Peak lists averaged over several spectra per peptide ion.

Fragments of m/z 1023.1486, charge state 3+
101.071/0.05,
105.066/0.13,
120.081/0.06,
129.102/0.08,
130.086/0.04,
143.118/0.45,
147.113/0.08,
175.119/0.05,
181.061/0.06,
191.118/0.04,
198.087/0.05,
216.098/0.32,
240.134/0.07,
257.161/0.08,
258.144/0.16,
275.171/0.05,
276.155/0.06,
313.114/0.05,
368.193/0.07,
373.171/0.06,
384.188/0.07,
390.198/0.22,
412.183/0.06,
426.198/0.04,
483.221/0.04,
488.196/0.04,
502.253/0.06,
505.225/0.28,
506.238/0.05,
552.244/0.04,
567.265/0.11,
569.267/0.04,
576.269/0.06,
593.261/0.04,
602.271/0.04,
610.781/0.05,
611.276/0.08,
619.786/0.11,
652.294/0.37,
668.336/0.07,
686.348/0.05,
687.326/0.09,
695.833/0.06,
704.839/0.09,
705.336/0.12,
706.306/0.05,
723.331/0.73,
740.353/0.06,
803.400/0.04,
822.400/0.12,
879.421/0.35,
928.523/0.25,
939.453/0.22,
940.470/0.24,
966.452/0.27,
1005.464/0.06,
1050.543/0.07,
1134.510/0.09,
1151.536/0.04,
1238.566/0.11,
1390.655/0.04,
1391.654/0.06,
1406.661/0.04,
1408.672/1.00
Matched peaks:
101.071,immonium Q
120.081,immonium F
129.102,y1-H2O
130.086,y1-NH3
147.113,y1
198.087,internal SQ-H2O
216.098,internal SQ
258.144,y2-H2O
276.155,y2
373.171,y3-NH3
390.198,y3
488.196,y4-NH3
505.225,y4
567.265,y11-H2O++
576.269,y11++
610.781,y12-H2O++
611.276,y12-NH3++
619.786,y12++
652.294,y5
695.833,y14-H2O++
704.839,y14++
705.336,y14++ 13C
706.306,y6-NH3
723.331,y6
822.400,y7
879.421,y8
966.452,y9
1005.464,y10-H2O
1134.510,y11-NH3
1151.536,y11
1238.566,y12
1390.655,y14-H2O
1391.654,y14-NH3
1408.672,y14
Best hit: FVVQYATDSM[+15.9949]TSQGKGLSQGSGVAFDNEK, fairly high, 90%
Modified residues: oxidation on M10
Formula: C131H203N35O48S
Protein match: Maltoporin (lamB, P02943)
Organism: Escherichia coli
Stretches of unproven order: F1-K15, G16-L17, Q19-G20

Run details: Species sampled: Escherichia coli. Fragmentation by HCD.